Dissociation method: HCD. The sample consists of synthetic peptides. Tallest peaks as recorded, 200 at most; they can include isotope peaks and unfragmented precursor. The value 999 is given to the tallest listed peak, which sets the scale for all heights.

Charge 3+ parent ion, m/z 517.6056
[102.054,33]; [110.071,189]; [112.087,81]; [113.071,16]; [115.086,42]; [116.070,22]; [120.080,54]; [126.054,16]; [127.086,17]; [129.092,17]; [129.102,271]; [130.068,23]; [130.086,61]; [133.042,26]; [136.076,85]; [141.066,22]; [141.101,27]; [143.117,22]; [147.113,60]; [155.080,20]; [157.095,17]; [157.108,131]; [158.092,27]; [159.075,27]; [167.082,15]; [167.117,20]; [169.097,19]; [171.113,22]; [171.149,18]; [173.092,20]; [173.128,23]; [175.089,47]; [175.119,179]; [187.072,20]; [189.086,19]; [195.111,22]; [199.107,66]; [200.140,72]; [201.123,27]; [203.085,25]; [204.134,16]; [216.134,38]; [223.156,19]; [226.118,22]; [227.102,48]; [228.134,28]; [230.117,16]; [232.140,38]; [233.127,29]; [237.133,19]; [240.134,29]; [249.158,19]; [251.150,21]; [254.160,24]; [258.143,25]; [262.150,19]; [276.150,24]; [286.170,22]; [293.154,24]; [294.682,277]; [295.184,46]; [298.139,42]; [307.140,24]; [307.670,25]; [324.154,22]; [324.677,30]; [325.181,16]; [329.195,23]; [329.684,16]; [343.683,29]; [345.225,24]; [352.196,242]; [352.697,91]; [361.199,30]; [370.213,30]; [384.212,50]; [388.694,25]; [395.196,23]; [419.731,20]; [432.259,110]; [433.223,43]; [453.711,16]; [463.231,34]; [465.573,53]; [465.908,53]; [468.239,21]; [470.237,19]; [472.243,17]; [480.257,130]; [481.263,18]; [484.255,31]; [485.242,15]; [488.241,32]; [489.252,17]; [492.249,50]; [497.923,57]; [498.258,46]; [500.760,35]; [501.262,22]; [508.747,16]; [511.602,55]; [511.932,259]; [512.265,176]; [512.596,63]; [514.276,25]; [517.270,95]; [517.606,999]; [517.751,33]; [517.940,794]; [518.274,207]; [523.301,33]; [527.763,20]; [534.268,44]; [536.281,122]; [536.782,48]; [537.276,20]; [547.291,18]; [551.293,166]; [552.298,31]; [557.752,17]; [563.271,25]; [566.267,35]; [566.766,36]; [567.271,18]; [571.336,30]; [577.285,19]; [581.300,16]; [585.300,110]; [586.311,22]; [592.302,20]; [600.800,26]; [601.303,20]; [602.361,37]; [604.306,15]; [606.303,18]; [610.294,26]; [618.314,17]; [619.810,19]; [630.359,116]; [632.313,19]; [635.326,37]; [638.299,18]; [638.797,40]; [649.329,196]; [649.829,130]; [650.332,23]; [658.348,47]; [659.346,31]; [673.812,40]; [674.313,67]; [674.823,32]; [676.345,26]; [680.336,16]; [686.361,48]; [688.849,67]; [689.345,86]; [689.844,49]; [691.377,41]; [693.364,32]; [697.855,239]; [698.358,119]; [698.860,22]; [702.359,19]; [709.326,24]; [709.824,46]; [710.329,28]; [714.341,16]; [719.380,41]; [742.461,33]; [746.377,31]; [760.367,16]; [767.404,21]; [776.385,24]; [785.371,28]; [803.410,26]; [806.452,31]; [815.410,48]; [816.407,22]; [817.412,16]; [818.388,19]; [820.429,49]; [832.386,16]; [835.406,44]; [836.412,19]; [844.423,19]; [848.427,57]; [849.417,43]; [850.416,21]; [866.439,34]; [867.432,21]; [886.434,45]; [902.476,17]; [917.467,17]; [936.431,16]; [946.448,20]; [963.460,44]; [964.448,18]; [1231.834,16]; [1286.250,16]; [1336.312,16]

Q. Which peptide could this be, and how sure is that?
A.
1. RPPEAPAEDRSLGR, high, 99%

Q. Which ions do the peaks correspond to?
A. 102.054 immonium E, 112.087 immonium R-17, 141.101 int(AP-28), 143.117 int(LG-28), 157.108 y1-18, 158.092 y1-17, 167.117 int(PP-28), 169.097 int(AP), 171.113 int(LG), 173.128 int(SL-28), 175.119 y1, 195.111 int(PP), 199.107 int(PE-28), 201.123 int(SL), 227.102 int(PE), 232.140 y2, 237.133 b2-17, 240.134 int(APA), 254.160 b2, 258.143 int(SLG), 276.150 b5^2+, 286.170 y5-17^2+, 294.682 y5^2+, 295.184 y5^2+ 13C, 298.139 int(PEA), 324.154 int(PPE), 324.677 b6^2+, 325.181 b6^2+ 13C, 343.683 y6-17^2+, 345.225 y3, 352.196 y6^2+, 352.697 y6^2+ 13C, 395.196 int(PPEA), 432.259 y4, 433.223 y12^3+, 463.231 b4-17, 465.573 y13^3+, 465.908 y13^3+ 13C, 480.257 b4, 481.263 b4 13C, 492.249 y9-17^2+, 500.760 y9^2+, 501.262 y9^2+ 13C, 511.602 precursor-18^3+, 511.932 precursor-17^3+, 512.265 precursor-17^3+ 13C, 512.596 precursor-17^3+ 13C2, 517.606 precursor^3+, 517.940 precursor^3+ 13C, 518.274 precursor^3+ 13C2, 523.301 a5, 527.763 y10-17^2+, 534.268 b5-17, 536.281 y10^2+, 536.782 y10^2+ 13C, 551.293 b5, 552.298 b5 13C, 571.336 y5-17, 600.800 y11^2+, 601.303 y11^2+ 13C, 649.329 y12^2+, 649.829 y12^2+ 13C, 650.332 y12^2+ 13C2, 680.336 b13-17^2+, 686.361 y6-17, 688.849 b13^2+, 689.345 y13-17^2+, 689.844 y13-17^2+ 13C, 697.855 y13^2+, 698.358 y13^2+ 13C, 698.860 y13^2+ 13C2, 702.359 b7-17, 719.380 b7, 820.429 a8, 848.427 b8, 886.434 y8-17, 963.460 b9